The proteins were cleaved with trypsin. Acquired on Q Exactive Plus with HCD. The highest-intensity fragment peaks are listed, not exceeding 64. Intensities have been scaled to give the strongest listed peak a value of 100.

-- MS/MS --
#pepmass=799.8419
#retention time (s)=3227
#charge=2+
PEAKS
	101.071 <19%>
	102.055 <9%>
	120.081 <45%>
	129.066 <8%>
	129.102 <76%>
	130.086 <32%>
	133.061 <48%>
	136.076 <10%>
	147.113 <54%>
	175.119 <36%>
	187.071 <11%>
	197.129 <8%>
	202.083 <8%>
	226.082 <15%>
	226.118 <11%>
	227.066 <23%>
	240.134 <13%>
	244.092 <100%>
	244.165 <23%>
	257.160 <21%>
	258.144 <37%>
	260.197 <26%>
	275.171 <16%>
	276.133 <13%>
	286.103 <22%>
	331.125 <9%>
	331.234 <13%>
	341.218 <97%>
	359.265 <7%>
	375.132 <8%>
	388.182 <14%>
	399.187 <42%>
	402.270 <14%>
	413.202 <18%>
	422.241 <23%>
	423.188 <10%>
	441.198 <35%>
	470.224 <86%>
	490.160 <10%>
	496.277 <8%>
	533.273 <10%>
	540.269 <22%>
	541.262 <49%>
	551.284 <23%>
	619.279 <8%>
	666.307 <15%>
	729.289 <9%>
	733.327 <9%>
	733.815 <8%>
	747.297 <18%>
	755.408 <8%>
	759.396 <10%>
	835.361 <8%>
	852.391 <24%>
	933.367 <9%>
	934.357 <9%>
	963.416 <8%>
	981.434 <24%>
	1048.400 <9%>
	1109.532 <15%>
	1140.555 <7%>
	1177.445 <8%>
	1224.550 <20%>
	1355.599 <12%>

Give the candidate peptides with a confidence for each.
DQMDKEWDEFQK
Match probability: 99%

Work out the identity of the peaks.
244.09 -> b2+ | 129.10 -> y1-H2O+ | 147.11 -> y1+ | 120.08 -> immonium F | 258.14 -> y2-NH3+ | 130.09 -> y1-NH3+ | 852.39 -> y6+ | 981.43 -> y7+ | 227.07 -> b2-NH3+ | 551.28 -> y4+ | 422.24 -> y3+ | 257.16 -> y2-H2O+ | 1224.55 -> y9+ | 101.07 -> immonium Q | 747.30 -> b6+ | 275.17 -> y2+ | 1109.53 -> y8+ | 666.31 -> y5+ | 226.08 -> b2-H2O+ | 276.13 -> FQ internal | 1355.60 -> y10+ | 490.16 -> b4+ | 533.27 -> y4-H2O+ | 933.37 -> b7+ | 733.33 -> y11-H2O++ | 1048.40 -> b8+ | 102.06 -> immonium E | 729.29 -> b6-H2O+ | 733.82 -> y11-NH3++ | 1177.45 -> b9+ | 963.42 -> y7-H2O+ | 375.13 -> b3+ | 835.36 -> y6-NH3+

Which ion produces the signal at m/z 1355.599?
m/z 1355.599 is y10+: the last 10 residues (MDKEWDEFQK), charge 1+.

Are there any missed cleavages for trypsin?
Yes; the enzyme missed 1, after K5.